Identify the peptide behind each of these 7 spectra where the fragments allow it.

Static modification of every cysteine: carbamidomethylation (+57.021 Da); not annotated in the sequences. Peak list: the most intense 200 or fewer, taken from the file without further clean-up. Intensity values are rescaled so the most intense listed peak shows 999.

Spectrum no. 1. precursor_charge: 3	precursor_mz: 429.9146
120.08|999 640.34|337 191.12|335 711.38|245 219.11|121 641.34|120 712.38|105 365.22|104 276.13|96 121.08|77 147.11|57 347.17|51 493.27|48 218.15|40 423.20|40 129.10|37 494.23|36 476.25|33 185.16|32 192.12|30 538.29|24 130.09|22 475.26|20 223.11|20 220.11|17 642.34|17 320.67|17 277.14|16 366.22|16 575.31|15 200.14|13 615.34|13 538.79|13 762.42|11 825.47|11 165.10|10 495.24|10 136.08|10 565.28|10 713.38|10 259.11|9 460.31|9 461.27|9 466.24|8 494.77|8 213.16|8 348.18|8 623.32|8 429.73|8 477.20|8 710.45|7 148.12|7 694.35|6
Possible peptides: {"IVSYDHLLSLK": "90%"}
Share of listed intensity explained: 7%
Bond coverage: 6 of 10
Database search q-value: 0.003
Protein's organism: Caenorhabditis elegans
Annotation: 147.11 -> y1 | 460.31 -> y4 | 710.45 -> y6 | 825.47 -> y7 | 494.77 -> y8++ | 538.29 -> y9++ | 213.16 -> b2 | 129.10 -> y1-H2O | 130.09 -> y1-NH3 | 185.16 -> a2 | 136.08 -> Imm-Y | 148.12 -> y1 isotope | 538.79 -> y9++ isotope

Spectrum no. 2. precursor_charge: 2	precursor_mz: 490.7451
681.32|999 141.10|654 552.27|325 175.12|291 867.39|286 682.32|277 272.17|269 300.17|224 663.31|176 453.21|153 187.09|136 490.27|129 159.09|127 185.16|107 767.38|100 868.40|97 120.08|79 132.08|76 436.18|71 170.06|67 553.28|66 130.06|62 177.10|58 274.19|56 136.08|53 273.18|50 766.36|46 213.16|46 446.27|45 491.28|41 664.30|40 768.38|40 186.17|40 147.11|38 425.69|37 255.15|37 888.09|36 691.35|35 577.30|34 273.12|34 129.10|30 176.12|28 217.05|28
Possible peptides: {"LWEVYDR": "99%"}
Share of listed intensity explained: 63%
Bond coverage: 5 of 6
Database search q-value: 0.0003
Annotation: 175.12 -> y1 | 453.21 -> y3 | 552.27 -> y4 | 681.32 -> y5 | 867.39 -> y6 | 300.17 -> b2 | 273.12 -> y2-NH3 | 436.18 -> y3-NH3 | 663.31 -> y5-H2O | 425.69 -> y6-NH3++ | 272.17 -> a2 | 136.08 -> Imm-Y | 159.09 -> Imm-W | 176.12 -> y1 isotope | 273.18 -> a2 isotope | 553.28 -> y4 isotope | 682.32 -> y5 isotope | 868.40 -> y6 isotope

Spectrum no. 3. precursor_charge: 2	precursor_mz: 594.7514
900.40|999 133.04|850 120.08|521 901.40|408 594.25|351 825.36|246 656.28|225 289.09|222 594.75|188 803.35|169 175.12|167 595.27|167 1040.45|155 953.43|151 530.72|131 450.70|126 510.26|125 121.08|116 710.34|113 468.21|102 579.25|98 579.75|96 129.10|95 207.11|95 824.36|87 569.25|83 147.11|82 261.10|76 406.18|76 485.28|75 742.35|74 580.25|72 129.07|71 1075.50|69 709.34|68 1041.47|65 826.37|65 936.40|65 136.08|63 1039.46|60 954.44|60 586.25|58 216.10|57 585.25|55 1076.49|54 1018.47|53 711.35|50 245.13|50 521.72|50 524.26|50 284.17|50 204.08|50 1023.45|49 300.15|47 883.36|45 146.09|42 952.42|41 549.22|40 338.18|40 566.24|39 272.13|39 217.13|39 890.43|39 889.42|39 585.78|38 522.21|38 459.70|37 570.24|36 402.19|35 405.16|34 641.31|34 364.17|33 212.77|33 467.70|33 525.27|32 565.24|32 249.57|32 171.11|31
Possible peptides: {"GACPFSYACR": "99%"}
Share of listed intensity explained: 53%
Bond coverage: 8 of 9
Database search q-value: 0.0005
Protein's organism: Caenorhabditis elegans
Annotation: 175.12 -> y1 | 406.18 -> y3 | 569.25 -> y4 | 656.28 -> y5 | 803.35 -> y6 | 900.40 -> y7 | 450.70 -> y7++ | 530.72 -> y8++ | 566.24 -> y9++ | 129.07 -> b2 | 289.09 -> b3 | 883.36 -> y7-NH3 | 521.72 -> y8-H2O++ | 261.10 -> a3 | 586.25 -> precursor-NH3++ | 217.13 -> internal PF-CO | 245.13 -> internal PF | 405.16 -> internal CPF | 120.08 -> Imm-F | 133.04 -> Imm-C(cam) | 136.08 -> Imm-Y | 121.08 -> Imm-F isotope | 901.40 -> y7 isotope

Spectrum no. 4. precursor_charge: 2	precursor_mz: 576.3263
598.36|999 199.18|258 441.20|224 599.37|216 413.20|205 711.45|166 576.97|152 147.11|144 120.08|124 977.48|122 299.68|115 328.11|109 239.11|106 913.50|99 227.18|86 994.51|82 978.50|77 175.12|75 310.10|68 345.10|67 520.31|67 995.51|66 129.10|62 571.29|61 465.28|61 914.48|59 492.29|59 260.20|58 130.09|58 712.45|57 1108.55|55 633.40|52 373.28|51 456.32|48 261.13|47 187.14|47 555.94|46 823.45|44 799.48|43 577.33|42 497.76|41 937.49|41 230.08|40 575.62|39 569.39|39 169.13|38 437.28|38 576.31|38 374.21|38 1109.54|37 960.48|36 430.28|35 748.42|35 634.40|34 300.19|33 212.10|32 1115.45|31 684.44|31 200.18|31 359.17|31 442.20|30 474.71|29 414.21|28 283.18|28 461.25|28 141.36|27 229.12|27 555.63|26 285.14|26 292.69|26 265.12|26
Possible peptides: {"(-17.03)-QSEILPAAAIR": "95%"}
Share of listed intensity explained: 42%
Bond coverage: 5 of 10
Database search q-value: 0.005
Protein's organism: Caenorhabditis elegans
Annotation: 175.12 -> y1 | 430.28 -> y4 | 598.36 -> y6 | 299.68 -> y6++ | 711.45 -> y7 | 328.11 -> b3 | 441.20 -> b4 | 310.10 -> b3-H2O | 413.20 -> a4 | 300.19 -> y6++ isotope | 414.21 -> a4 isotope | 442.20 -> b4 isotope | 599.37 -> y6 isotope | 712.45 -> y7 isotope

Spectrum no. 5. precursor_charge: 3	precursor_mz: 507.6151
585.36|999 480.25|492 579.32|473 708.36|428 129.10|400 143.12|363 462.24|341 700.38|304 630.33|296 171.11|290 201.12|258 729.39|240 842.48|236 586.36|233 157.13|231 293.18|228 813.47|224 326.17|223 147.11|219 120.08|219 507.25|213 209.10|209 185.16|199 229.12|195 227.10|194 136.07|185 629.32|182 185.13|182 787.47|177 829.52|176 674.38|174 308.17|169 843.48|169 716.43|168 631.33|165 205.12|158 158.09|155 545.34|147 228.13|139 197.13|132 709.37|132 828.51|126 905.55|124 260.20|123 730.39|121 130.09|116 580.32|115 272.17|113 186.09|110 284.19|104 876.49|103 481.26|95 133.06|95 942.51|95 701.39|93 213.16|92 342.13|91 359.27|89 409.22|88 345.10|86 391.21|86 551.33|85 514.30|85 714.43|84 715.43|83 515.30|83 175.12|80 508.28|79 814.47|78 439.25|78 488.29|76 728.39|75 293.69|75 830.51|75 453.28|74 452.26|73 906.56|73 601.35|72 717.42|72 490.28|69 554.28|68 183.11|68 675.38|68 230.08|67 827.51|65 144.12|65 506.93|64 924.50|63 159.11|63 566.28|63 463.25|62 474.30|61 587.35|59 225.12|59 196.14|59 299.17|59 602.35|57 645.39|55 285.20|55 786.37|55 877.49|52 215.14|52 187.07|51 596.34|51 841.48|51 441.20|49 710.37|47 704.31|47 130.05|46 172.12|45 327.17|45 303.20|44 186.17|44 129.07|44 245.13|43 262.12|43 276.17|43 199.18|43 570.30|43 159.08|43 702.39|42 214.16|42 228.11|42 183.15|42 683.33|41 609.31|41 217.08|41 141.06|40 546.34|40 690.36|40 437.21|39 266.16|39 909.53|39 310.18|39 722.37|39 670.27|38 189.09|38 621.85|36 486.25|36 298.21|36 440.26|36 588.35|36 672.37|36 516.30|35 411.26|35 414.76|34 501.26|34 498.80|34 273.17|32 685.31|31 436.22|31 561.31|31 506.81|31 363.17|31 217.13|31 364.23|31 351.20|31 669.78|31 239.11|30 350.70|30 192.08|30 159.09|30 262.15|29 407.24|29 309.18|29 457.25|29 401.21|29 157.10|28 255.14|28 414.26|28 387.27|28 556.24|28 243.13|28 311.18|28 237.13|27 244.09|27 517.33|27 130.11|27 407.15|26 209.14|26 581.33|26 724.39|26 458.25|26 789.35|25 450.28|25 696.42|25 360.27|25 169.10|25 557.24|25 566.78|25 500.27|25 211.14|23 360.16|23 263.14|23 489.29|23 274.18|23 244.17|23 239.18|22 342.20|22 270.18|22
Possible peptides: {"AHVTAVELDPEVLK": "99%"}
Share of listed intensity explained: 38%
Bond coverage: 11 of 13
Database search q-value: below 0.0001
Protein's organism: Caenorhabditis elegans
Annotation: 147.11 -> y1 | 260.20 -> y2 | 359.27 -> y3 | 585.36 -> y5 | 293.18 -> y5++ | 700.38 -> y6 | 350.70 -> y6++ | 813.47 -> y7 | 407.24 -> y7++ | 942.51 -> y8 | 209.10 -> b2 | 308.17 -> b3 | 409.22 -> b4 | 480.25 -> b5 | 579.32 -> b6 | 708.36 -> b7 | 129.10 -> y1-H2O | 130.09 -> y1-NH3 | 924.50 -> y8-H2O | 391.21 -> b4-H2O | 462.24 -> b5-H2O | 561.31 -> b6-H2O | 690.36 -> b7-H2O | 452.26 -> a5 | 551.33 -> a6 | 326.17 -> internal LDP | 342.13 -> internal DPE | 342.20 -> internal VEL | 439.25 -> internal PEVL | 441.20 -> internal DPEV | 130.11 -> y1-H2O isotope | 293.69 -> y5++ isotope | 309.18 -> b3 isotope | 327.17 -> internal LDP isotope | 360.27 -> y3 isotope | 440.26 -> internal PEVL isotope | 463.25 -> b5-H2O isotope | 481.26 -> b5 isotope | 580.32 -> b6 isotope | 581.33 -> b6 2nd isotope | 586.36 -> y5 isotope | 701.39 -> y6 isotope | 702.39 -> y6 2nd isotope | 709.37 -> b7 isotope | 710.37 -> b7 2nd isotope | 814.47 -> y7 isotope

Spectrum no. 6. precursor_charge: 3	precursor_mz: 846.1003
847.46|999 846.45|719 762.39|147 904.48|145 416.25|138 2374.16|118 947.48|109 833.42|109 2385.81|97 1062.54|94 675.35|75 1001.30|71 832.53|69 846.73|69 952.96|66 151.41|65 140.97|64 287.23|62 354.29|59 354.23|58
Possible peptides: {"SKVEEAFGVLTNAQSAAASTSAPTAK": "60%"}
Annotation: 416.25 -> y4 | 675.35 -> y7 | 762.39 -> y8 | 833.42 -> y9 | 904.48 -> y10 | 1062.54 -> y12 | 947.48 -> b9

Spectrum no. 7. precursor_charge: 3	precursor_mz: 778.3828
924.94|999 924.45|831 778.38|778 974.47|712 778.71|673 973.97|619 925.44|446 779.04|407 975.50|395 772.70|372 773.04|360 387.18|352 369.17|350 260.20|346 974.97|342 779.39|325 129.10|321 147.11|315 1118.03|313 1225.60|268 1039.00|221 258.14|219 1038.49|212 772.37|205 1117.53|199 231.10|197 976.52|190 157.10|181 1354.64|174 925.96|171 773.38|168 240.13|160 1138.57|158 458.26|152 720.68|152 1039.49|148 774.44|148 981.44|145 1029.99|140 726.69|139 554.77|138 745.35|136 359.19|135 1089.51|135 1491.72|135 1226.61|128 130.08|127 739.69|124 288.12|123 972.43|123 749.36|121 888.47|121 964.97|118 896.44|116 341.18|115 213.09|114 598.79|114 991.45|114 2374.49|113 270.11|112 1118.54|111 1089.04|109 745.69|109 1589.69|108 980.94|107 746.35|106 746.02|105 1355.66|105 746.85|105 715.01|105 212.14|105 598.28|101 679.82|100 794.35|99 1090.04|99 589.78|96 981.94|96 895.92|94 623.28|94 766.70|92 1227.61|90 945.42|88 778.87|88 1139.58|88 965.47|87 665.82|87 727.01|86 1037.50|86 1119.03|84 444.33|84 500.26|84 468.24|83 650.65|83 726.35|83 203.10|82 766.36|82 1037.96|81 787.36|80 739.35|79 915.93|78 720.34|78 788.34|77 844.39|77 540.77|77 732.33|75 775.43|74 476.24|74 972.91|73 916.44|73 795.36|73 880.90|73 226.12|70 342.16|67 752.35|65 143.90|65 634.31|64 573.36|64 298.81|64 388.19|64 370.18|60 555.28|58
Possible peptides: {"VGTEVGGNKHESYSNSNEAILK": "99%"}
Share of listed intensity explained: 72%
Bond coverage: 18 of 21
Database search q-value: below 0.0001
Protein's organism: Caenorhabditis elegans
Annotation: 147.11 -> y1 | 260.20 -> y2 | 444.33 -> y4 | 573.36 -> y5 | 774.44 -> y7 | 888.47 -> y8 | 975.50 -> y9 | 1138.57 -> y10 | 1225.60 -> y11 | 1354.64 -> y12 | 1491.72 -> y13 | 895.92 -> y16++ | 924.45 -> y17++ | 973.97 -> y18++ | 1038.49 -> y19++ | 1089.04 -> y20++ | 726.35 -> y20+++ | 1117.53 -> y21++ | 745.35 -> y21+++ | 157.10 -> b2 | 258.14 -> b3 | 387.18 -> b4 | 554.77 -> b11++ | 598.28 -> b12++ | 679.82 -> b13++ | 880.90 -> b17++ | 945.42 -> b18++ | 980.94 -> b19++ | 130.08 -> y1-NH3 | 915.93 -> y17-NH3++ | 964.97 -> y18-H2O++ | 1029.99 -> y19-NH3++ | 240.13 -> b3-H2O | 369.17 -> b4-H2O | 468.24 -> b5-H2O | 589.78 -> b12-NH3++ | 972.43 -> b19-NH3++ | 129.10 -> a2 | 359.19 -> a4 | 772.37 -> precursor-H2O+++ | 772.70 -> precursor-NH3+++ | 778.38 -> precursor+++ | 203.10 -> internal TE-CO | 213.09 -> internal TE-H2O | 231.10 -> internal TE | 270.11 -> internal GTE-H2O | 288.12 -> internal GTE | 370.18 -> b4-H2O isotope | 388.19 -> b4 isotope | 726.69 -> y20+++ isotope | 745.69 -> y21+++ isotope | 746.02 -> y21+++ 2nd isotope | 746.35 -> y21+++ 3rd isotope | 778.71 -> precursor+++ isotope | 779.04 -> precursor+++ 2nd isotope | 916.44 -> y17-NH3++ isotope | 924.94 -> y17++ isotope | 925.44 -> y17++ 2nd isotope | 965.47 -> y18-H2O++ isotope | 974.47 -> y18++ isotope | 974.97 -> y18++ 2nd isotope | 981.44 -> b19++ isotope | 981.94 -> b19++ 2nd isotope | 1039.00 -> y19++ isotope | 1118.03 -> y21++ isotope | 1139.58 -> y10 isotope | 1226.61 -> y11 isotope | 1227.61 -> y11 2nd isotope

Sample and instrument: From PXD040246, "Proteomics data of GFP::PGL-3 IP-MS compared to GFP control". Organism(s): Caenorhabditis elegans. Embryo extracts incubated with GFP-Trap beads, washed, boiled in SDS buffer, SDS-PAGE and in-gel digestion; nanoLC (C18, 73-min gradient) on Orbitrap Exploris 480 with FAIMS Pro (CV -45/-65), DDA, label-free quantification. Sample details: material: embryos; treatment: heat stress (26 °C); extract: GFP-Trap immunoprecipitation. Cleaved with trypsin. The spectra come from Orbitrap Exploris 480, and fragmentation was by HCD.